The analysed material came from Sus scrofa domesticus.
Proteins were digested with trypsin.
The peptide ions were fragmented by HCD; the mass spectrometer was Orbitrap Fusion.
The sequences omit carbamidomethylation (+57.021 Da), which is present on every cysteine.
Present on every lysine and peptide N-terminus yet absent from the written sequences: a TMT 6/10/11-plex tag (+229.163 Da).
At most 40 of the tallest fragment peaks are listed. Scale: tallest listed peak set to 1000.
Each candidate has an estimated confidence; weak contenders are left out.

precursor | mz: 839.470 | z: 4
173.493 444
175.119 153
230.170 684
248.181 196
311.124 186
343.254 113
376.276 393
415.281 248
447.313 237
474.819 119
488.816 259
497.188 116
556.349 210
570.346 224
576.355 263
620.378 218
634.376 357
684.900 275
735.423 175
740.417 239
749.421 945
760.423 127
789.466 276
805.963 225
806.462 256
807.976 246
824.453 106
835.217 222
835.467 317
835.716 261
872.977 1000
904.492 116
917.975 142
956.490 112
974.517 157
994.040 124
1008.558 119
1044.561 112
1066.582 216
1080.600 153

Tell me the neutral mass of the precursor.
With 1.00728 as the proton mass, (m/z − 1.00728) × 4 = 3353.851 Da.

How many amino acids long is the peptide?
Its length is 20 residues.

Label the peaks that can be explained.
  376.276 y1
  447.313 y2
  576.355 y3
  789.466 y5
  904.492 y6
  760.423 y9++
  824.453 y10++
  872.977 y11++
  994.040 y13++
  1044.561 y14++
  343.254 b1
  415.281 b3++
  488.816 b4++
  570.346 b5++
  634.376 b6++
  684.900 b7++
  749.421 b8++
  805.963 b9++
  740.417 b8-H2O++
  835.217 precursor-NH3++++
  956.490 int(PQKEED)
  230.170 cleaved tag
  806.462 b9++ 13C
  835.467 precursor-NH3++++ 13C
  835.716 precursor-NH3++++ 13C2

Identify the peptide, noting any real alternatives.
LKEFYQTEIPQKEEDNVEAK
ID confidence: confident

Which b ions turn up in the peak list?
b1, b3, b4, b5, b6, b7, b8 and b9.

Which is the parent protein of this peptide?
Coiled-coil domain-containing protein 141 (A0A8D0Z1M2), residues 581 to 600; the same sequence is also encoded elsewhere (other genes: 32).

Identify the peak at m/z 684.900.
That's b7++ at m/z 684.900, in other words the first 7 residues (LKEFYQT), charge 2+.